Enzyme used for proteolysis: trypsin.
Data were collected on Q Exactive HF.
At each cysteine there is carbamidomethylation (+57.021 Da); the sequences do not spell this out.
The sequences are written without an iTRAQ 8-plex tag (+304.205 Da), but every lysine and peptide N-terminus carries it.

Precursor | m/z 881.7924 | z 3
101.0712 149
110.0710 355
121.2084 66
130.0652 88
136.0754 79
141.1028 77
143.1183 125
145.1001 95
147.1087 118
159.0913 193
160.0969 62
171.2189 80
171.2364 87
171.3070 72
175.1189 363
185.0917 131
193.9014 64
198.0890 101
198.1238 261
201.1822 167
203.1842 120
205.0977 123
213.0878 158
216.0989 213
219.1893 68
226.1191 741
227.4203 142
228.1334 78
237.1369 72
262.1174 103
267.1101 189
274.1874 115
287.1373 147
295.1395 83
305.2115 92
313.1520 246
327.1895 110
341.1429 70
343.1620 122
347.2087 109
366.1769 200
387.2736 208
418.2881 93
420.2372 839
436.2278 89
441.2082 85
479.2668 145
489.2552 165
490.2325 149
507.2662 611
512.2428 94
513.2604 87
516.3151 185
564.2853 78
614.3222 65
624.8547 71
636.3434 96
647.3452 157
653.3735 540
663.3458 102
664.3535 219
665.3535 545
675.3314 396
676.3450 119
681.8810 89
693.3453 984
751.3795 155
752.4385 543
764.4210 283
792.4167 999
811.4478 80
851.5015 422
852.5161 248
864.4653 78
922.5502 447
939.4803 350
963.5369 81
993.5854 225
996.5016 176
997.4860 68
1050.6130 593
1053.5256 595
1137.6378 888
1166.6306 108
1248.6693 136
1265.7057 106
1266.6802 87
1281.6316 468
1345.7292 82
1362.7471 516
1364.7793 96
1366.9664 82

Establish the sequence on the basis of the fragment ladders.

The uncharged mass of the precursor at m/z 881.7924 (3+) is 2642.355 Da.

Beginning at water plus a proton (19.018), read the y ions from the C-terminus:
y1 175.1189: +156.1011 = R
y2 274.1874: +99.0685 = V
y3 387.2736: +113.0862 = L/I
y4 516.3151: +129.0415 = E
y5 653.3735: +137.0584 = H
y6 752.4385: +99.0650 = V
y7 851.5015: +99.0630 = V
y8 922.5502: +71.0487 = A
y9 993.5854: +71.0352 = A
y10 1050.6130: +57.0276 = G
y11 1137.6378: +87.0248 = S
y12 1265.7057: +128.0679 = Q
y13 1362.7471: +97.0414 = P
Subtract the last y ion from the whole peptide (MH+): 1280.62 = residues not identified by this step

We read the b series from the N-terminus, starting from a proton (1.007):
b1 420.2372: +419.2299 = D with the terminal +304.21
b2 507.2662: +87.0290 = S
b3 693.3453: +186.0791 = W
b4 792.4167: +99.0714 = V
b5 939.4803: +147.0636 = F
b6 996.5016: +57.0213 = G
b7 1053.5256: +57.0240 = G
b9 1281.6316: +228.1060 = a gap that could be D + L/I, or E + V, or M + P

The steps fix DSWVFGG<gap 228.1060>PQSGAAVVHELVR, where a mass stands for residues that they leave open. Leu and Ile weigh the same, so both are written L.

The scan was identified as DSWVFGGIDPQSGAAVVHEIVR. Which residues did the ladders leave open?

Gap 228.1060 -> ID (228.111)
Calculated mass 2642.376 Da; observed 2642.355 Da.

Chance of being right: 99%
Annotated peaks:
101.0712	immonium Q
110.0710	immonium H
159.0913	immonium W
160.0969	immonium W+i
175.1189	y1
185.0917	int DP-CO
198.0890	int QS-H2O
198.1238	int PQ-CO
205.0977	int FG
213.0878	int DP
216.0989	int QS
226.1191	int PQ
228.1334	int GGI
262.1174	int FGG
267.1101	int HE
274.1874	y2
287.1373	int SGAA
295.1395	int PQS-H2O
305.2115	intact tag
313.1520	int PQS
327.1895	y5(2+)
341.1429	int DPQ
343.1620	int GGID
366.1769	int VHE
387.2736	y3
420.2372	b1
441.2082	int PQSGA
489.2552	b2-H2O
507.2662	b2
512.2428	int PQSGAA
516.3151	y4
636.3434	y5-NH3
653.3735	y5
665.3535	a3
675.3314	b3-H2O
681.8810	y13(2+)
693.3453	b3
752.4385	y6
764.4210	a4
792.4167	b4
851.5015	y7
922.5502	y8
939.4803	b5
993.5854	y9
996.5016	b6
1050.6130	y10
1053.5256	b7
1137.6378	y11
1166.6306	b8
1248.6693	y12-NH3
1265.7057	y12
1281.6316	b9
1345.7292	y13-NH3
1362.7471	y13